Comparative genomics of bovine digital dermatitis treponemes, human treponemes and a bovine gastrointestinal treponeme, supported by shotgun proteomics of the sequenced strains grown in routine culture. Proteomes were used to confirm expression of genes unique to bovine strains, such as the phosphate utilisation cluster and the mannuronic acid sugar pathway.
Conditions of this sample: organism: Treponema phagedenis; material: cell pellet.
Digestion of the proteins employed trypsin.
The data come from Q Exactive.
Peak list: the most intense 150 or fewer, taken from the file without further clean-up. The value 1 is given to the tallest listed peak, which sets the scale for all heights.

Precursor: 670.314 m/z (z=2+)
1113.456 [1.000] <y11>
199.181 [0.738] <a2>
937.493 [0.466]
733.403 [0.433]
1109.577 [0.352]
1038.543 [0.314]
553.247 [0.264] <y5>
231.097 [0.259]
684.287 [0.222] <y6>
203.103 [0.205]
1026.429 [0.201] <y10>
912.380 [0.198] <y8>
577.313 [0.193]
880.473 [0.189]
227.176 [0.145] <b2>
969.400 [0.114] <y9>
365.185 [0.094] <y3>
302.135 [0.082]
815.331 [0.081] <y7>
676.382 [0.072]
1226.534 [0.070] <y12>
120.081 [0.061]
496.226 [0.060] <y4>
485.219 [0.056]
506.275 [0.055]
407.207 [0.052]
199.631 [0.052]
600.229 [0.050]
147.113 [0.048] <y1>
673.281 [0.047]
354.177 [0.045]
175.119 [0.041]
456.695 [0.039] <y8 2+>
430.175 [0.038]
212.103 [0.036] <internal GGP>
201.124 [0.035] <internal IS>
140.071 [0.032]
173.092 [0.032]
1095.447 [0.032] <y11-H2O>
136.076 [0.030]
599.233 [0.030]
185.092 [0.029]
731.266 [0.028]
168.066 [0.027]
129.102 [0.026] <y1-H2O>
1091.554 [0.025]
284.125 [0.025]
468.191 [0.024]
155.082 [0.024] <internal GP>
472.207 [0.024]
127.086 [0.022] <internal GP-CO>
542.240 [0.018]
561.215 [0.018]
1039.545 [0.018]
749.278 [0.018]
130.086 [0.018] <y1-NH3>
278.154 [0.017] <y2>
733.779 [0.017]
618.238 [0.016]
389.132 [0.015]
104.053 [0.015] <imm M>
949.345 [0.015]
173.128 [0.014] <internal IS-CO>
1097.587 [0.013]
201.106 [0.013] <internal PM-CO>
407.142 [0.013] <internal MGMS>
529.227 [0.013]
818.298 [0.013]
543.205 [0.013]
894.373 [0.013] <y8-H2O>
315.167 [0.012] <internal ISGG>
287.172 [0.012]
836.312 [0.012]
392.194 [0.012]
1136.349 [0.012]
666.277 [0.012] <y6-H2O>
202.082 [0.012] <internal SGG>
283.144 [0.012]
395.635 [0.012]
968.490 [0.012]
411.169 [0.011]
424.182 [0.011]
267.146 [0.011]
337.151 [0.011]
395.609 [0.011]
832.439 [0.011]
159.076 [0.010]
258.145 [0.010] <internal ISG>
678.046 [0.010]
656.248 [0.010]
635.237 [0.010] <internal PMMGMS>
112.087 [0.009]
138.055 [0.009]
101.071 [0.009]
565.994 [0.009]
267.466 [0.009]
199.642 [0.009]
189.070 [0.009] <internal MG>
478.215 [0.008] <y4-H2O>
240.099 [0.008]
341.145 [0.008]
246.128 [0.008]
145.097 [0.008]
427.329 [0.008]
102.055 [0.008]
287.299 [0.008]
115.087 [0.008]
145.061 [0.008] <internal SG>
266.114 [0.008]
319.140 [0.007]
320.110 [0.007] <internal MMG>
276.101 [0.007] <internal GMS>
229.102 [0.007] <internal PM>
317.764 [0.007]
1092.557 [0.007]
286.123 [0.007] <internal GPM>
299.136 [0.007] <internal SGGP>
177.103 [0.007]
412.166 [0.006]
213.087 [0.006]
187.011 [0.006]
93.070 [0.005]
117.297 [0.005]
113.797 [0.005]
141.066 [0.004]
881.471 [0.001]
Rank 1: IISGGPMMGMSMK 99%
Elemental formula: C55H98N14O16S4; Intensity explained: 48%; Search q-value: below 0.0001; Order not fixed by the main ion series: none
Another precursor seems to contribute: TEATGFGVAVTMR [z=2] - y1 = 175.119, b2 = 231.097, b3 = 302.135, y3 = 407.207, y4 = 506.275, y5 = 577.313, y6 = 676.382, y7 = 733.403, y8 = 880.473, y9 = 937.493, y10 = 1038.543, y11 = 1109.577